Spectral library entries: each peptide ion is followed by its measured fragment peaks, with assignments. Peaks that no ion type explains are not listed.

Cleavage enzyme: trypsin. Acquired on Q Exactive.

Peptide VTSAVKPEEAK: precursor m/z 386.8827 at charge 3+
871.479 = 5.0 y8, 800.443 = 6.6 y7,
701.378 = 24.5 y6, 573.287 = 100.0 y5,
555.274 = 11.5 y5-H2O, 479.763 = 6.2 y9^2+,
476.232 = 4.0 y4, 427.182 = 21.3 internal-PEEA,
356.143 = 36.4 internal-PEE, 347.192 = 8.7 y3,
341.183 = 2.6 b4-H2O, 329.181 = 14.4 y3-H2O,
260.123 = 9.1 internal-TSA, 242.113 = 18.5 internal-TSA-H2O,
218.149 = 30.3 y2, 201.122 = 13.5 b2,
183.112 = 3.7 b2-H2O, 173.128 = 33.1 a2,
147.112 = 30.3 y1, 102.054 = 22.3 immonium E
ID confidence: very high, 99%

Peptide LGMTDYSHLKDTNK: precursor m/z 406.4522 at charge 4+
1321.641 = 34.7 y11, 1303.628 = 21.7 y11-H2O,
1220.589 = 36.7 y10, 1105.564 = 63.8 y9,
1087.558 = 11.0 y9-H2O, 855.470 = 48.7 y7,
718.409 = 44.8 y6, 701.385 = 11.3 y6-NH3,
605.327 = 39.9 y5, 587.317 = 8.1 y5-H2O,
477.231 = 25.0 y4, 459.224 = 8.5 y4-H2O,
388.164 = 8.9 internal-YSH, 362.204 = 29.1 y3,
345.178 = 7.9 y3-NH3, 338.183 = 10.0 internal-SHL,
261.158 = 22.0 y2, 251.151 = 19.2 internal-HL,
251.103 = 16.3 internal-YS, 244.130 = 6.8 y2-NH3,
225.098 = 16.6 internal-SH, 223.156 = 7.3 internal-HL-CO,
217.082 = 16.4 internal-TD, 189.087 = 8.2 internal-TD-CO,
189.070 = 14.8 internal-GM, 171.113 = 15.8 b2,
147.113 = 83.6 y1, 143.118 = 13.6 a2,
136.076 = 69.9 immonium Y, 130.086 = 44.7 y1-NH3,
129.102 = 100.0 y1-H2O
ID confidence: very high, 99%

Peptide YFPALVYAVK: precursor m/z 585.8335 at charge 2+
860.517 = 19.4 y8, 763.474 = 15.8 y7,
692.427 = 6.6 y6, 615.350 = 8.4 internal-PALVYA,
579.355 = 6.9 y5, 480.286 = 10.6 y4,
430.766 = 5.9 y8^2+, 381.250 = 4.6 internal-PALV,
283.145 = 41.4 a2, 282.182 = 32.5 internal-PAL,
246.183 = 4.9 y2, 185.128 = 3.2 internal-AL,
171.114 = 3.6 internal-AV, 169.098 = 35.3 internal-PA,
147.113 = 23.0 y1, 143.118 = 4.6 internal-AV-CO,
141.102 = 20.8 internal-PA-CO, 136.076 = 100.0 immonium Y,
130.087 = 15.4 y1-NH3, 129.103 = 16.5 y1-H2O,
120.081 = 72.9 immonium F
ID confidence: very high, 99%

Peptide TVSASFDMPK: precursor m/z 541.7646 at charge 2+
882.404 = 23.1 y8, 795.365 = 1.2 y7,
724.341 = 5.5 y6, 637.301 = 1.6 y5,
421.170 = 1.4 internal-ASFD, 375.208 = 8.2 y3,
350.135 = 11.9 internal-SFD, 263.102 = 1.5 internal-FD,
246.109 = 3.8 internal-SAS, 244.166 = 32.8 y2,
235.108 = 3.8 internal-SF, 228.097 = 2.2 internal-SAS-H2O,
226.155 = 5.5 y2-H2O, 207.113 = 3.1 internal-SF-CO,
201.123 = 11.9 b2, 173.129 = 100.0 a2,
159.076 = 4.5 internal-SA, 147.113 = 7.7 y1,
131.082 = 3.3 internal-SA-CO, 120.081 = 7.7 immonium F,
101.108 = 1.2 immonium K
ID confidence: very high, 99%